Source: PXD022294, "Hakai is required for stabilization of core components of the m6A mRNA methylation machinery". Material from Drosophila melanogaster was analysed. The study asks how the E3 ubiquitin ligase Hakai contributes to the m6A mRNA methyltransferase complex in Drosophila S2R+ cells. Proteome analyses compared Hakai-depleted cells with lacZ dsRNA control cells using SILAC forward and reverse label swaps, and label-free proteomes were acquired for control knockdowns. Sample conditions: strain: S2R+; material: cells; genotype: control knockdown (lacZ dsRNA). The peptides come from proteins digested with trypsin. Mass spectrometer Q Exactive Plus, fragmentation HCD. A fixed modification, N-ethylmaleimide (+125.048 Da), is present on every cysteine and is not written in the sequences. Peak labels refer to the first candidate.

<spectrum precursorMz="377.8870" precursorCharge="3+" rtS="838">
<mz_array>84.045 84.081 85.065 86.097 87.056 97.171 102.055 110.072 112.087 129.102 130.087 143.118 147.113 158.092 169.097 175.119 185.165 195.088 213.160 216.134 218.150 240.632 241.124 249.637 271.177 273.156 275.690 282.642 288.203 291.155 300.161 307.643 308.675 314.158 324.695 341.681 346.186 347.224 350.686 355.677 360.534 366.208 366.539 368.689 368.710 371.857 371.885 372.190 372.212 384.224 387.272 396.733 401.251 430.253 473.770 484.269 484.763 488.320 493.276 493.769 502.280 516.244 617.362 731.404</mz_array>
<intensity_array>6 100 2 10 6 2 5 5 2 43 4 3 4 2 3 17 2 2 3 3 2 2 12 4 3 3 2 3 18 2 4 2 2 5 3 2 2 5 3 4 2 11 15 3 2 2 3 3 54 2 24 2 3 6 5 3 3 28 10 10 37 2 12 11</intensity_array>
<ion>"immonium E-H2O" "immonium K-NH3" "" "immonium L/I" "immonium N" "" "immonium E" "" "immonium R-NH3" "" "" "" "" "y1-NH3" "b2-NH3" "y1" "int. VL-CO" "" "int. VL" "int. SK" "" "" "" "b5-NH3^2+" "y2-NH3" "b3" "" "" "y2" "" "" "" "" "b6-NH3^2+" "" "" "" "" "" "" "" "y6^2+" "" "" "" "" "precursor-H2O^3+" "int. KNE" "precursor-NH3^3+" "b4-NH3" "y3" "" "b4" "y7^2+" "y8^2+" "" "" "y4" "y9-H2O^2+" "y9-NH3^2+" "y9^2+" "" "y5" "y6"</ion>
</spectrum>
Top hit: KGSKNETVLR (prob. 99%)
Mods: none; Elemental formula: C47H86N16O16; Calculated monoisotopic mass: 1130.6408 Da; Error: -1.4 ppm; Intensity explained: 73%; Measured neutral mass: 1130.639 Da; Residues whose order the peaks leave open: none